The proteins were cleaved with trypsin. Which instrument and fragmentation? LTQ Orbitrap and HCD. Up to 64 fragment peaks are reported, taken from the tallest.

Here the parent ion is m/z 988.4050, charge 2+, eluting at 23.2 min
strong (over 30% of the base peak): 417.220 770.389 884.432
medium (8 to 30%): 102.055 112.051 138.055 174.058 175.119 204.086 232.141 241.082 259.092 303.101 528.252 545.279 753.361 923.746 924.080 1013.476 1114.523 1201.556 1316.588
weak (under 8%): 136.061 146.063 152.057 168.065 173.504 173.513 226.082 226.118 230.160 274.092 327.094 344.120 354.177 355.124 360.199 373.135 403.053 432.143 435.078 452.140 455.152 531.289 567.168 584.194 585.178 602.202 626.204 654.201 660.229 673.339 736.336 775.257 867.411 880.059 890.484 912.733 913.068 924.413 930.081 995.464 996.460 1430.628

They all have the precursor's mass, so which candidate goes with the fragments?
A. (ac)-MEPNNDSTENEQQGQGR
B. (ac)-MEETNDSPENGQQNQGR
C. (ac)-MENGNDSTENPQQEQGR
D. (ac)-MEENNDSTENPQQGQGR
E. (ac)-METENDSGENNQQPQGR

(ac)-MEENNDSTENPQQGQGR, choice D. The number of matched b and y ions is 8 for A, 6 for B, 5 for C, 18 for D and 5 for E.

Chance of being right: 0.99
Peak identities:
imm E	102.055
a1	146.063
b1	174.058
y1	175.119
PQ internal	226.118
y2	232.141
EE-18 internal	241.082
EE internal	259.092
b2	303.101
NND internal	344.120
PQQ internal	354.177
EEN-18 internal	355.124
y3	360.199
EEN internal	373.135
y4	417.220
b3	432.143
y5-17	528.252
y5	545.279
b5	660.229
y6	673.339
y7-17	753.361
y7	770.389
b6	775.257
y8-17	867.411
y8	884.432
y9-18	995.464
y9	1013.476
y10	1114.523
y11	1201.556
y12	1316.588
y13	1430.628